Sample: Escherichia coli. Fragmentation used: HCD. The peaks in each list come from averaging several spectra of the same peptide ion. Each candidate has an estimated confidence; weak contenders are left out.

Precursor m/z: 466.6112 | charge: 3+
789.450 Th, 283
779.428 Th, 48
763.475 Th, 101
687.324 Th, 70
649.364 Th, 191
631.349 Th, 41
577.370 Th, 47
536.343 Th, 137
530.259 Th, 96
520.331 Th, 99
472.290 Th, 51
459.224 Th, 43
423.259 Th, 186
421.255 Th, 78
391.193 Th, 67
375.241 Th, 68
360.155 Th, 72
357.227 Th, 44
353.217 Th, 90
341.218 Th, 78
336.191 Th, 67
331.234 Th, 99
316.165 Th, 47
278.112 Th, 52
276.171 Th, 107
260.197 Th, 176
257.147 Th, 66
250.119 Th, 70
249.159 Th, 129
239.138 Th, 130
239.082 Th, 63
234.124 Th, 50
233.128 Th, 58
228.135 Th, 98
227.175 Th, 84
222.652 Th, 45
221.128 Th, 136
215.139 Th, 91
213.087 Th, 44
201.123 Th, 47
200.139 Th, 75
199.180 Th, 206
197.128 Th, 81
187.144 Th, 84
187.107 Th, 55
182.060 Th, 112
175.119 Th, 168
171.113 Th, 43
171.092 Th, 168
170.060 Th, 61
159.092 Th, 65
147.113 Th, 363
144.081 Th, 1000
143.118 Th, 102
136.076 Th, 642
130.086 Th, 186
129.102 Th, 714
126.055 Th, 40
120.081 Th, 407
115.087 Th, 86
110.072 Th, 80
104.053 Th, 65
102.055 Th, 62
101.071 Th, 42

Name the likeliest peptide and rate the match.
FKVPYGGLIYIK (near certain, 99%)

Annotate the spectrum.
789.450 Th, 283 ?
779.428 Th, 48 ?
763.475 Th, 101 y7
687.324 Th, 70 ?
649.364 Th, 191 ?
631.349 Th, 41 ?
577.370 Th, 47 ?
536.343 Th, 137 y4
530.259 Th, 96 ?
520.331 Th, 99 ?
472.290 Th, 51 b4
459.224 Th, 43 ?
423.259 Th, 186 y3
421.255 Th, 78 ?
391.193 Th, 67 internal YGGL
375.241 Th, 68 b3
360.155 Th, 72 ?
357.227 Th, 44 b3-H2O
353.217 Th, 90 ?
341.218 Th, 78 internal GGLI
336.191 Th, 67 ?
331.234 Th, 99 ?
316.165 Th, 47 ?
278.112 Th, 52 internal YGG
276.171 Th, 107 b2
260.197 Th, 176 y2
257.147 Th, 66 ?
250.119 Th, 70 ?
249.159 Th, 129 ?
239.138 Th, 130 ?
239.082 Th, 63 ?
234.124 Th, 50 ?
233.128 Th, 58 ?
228.135 Th, 98 b4-NH3++
227.175 Th, 84 ?
222.652 Th, 45 ?
221.128 Th, 136 ?
215.139 Th, 91 ?
213.087 Th, 44 ?
201.123 Th, 47 ?
200.139 Th, 75 ?
199.180 Th, 206 ?
197.128 Th, 81 ?
187.144 Th, 84 ?
187.107 Th, 55 ?
182.060 Th, 112 ?
175.119 Th, 168 ?
171.113 Th, 43 ?
171.092 Th, 168 ?
170.060 Th, 61 ?
159.092 Th, 65 ?
147.113 Th, 363 y1
144.081 Th, 1000 ?
143.118 Th, 102 ?
136.076 Th, 642 immonium Y
130.086 Th, 186 y1-NH3
129.102 Th, 714 y1-H2O
126.055 Th, 40 ?
120.081 Th, 407 immonium F
115.087 Th, 86 ?
110.072 Th, 80 ?
104.053 Th, 65 ?
102.055 Th, 62 ?
101.071 Th, 42 ?

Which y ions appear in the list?
y1, y2, y3, y4 and y7.

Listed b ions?
b2, b3 and b4.

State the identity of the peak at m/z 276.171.
m/z 276.171 is b2: the first 2 residues (FK), charge 1+.